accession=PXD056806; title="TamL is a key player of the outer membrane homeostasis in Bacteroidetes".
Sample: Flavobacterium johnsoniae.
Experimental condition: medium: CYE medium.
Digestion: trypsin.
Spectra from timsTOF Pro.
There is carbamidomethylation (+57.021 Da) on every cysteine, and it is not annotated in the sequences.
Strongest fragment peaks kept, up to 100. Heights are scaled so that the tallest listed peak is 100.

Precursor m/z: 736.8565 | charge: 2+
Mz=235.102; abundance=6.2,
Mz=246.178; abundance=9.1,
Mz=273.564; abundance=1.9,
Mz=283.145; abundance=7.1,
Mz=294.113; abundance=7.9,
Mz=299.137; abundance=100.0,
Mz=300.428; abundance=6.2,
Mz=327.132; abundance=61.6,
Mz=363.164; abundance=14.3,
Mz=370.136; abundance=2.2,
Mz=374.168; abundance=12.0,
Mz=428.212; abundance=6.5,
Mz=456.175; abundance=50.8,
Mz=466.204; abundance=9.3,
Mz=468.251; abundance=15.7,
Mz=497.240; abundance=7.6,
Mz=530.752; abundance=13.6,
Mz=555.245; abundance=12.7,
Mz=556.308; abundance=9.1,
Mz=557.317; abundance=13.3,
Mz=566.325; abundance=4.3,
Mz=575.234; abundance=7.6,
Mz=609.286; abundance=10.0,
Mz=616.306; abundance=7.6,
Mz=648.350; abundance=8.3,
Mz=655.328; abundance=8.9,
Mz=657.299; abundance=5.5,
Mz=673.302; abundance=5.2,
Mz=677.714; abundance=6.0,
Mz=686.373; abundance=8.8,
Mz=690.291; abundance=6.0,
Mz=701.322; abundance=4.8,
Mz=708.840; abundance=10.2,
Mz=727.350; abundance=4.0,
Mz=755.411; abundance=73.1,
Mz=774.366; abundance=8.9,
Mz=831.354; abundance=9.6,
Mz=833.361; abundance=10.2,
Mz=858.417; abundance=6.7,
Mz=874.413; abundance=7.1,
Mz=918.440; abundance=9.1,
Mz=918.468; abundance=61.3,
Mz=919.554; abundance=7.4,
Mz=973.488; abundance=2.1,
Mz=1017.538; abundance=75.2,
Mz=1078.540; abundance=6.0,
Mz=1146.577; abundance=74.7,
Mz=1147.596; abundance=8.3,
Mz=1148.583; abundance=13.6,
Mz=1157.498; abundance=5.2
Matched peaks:
246.178	y2
556.308	y4
755.411	y6
918.468	y7
1017.538	y8
1146.577	y9
655.328	y10²⁺
327.132	b2
456.175	b3
555.245	b4
299.137	a2
363.164	int. YAQ
Peptide: YYEVYAQYFVK (0.99)
Mods: none; Precursor mass error: -2.7 ppm; Explained intensity: 65%; Bond coverage: 7 of 10; Taxon: Flavobacterium johnsoniae; Order not fixed by the main ion series: A6-Q7, Y8-F9, V10-K11